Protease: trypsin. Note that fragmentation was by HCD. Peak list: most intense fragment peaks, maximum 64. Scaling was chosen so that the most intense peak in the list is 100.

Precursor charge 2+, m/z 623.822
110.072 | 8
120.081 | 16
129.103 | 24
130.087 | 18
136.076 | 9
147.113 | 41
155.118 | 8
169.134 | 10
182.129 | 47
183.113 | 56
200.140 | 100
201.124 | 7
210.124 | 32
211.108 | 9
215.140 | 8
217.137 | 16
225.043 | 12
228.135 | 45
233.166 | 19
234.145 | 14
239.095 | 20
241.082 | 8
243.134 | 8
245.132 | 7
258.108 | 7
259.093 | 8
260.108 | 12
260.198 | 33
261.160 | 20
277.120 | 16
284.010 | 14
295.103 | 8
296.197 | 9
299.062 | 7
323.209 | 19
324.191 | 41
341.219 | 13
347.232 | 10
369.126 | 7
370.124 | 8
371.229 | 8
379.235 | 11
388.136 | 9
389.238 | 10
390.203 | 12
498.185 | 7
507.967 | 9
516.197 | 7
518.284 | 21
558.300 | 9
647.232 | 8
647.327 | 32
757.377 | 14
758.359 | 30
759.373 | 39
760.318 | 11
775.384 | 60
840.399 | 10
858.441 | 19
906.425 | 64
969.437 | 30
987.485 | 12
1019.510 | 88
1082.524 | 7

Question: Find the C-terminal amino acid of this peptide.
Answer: Residue: lysine (K).

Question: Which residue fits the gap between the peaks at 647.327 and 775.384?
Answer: The separation is 128.057, consistent with glutamine (Q) at residue mass 128.059.

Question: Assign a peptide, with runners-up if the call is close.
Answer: QVLMQEEEIK, secure, 99%

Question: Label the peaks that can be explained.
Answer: y1 +K 147.113, y2 +I 260.198, y3 +E 389.238, y4 +E 518.284, y5 +E 647.327, y6 +Q 775.384, y7 +M 906.425, y8 +L 1019.510, b2 +QV 228.135, b3 +L 341.219, y1-H2O 129.103, y1-NH3 130.087, y3-H2O 371.229, y6-H2O 757.377, y6-NH3 758.359, b2-H2O 210.124, b2-NH3 211.108, b3-H2O 323.209, b3-NH3 324.191, b7-H2O 840.399, b8-H2O 969.437, b9-H2O 1082.524, a2 200.140, int EI-CO 215.140, int LM-CO 217.137, int EE-H2O 241.082, int EI 243.134, int LM 245.132, int QE 258.108, int EE 259.093, int MQ 260.108, int EEE-H2O 370.124, int EEE 388.136, int QEEE 516.197

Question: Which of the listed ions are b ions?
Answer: b2 and b3.

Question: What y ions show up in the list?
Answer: y1, y2, y3, y4, y5, y6, y7 and y8.

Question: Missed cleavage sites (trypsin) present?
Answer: Missed cleavages: none.

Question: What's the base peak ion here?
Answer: m/z 200.140 is identified as a2, representing the first 2 residues (QV), charge 1+, minus CO.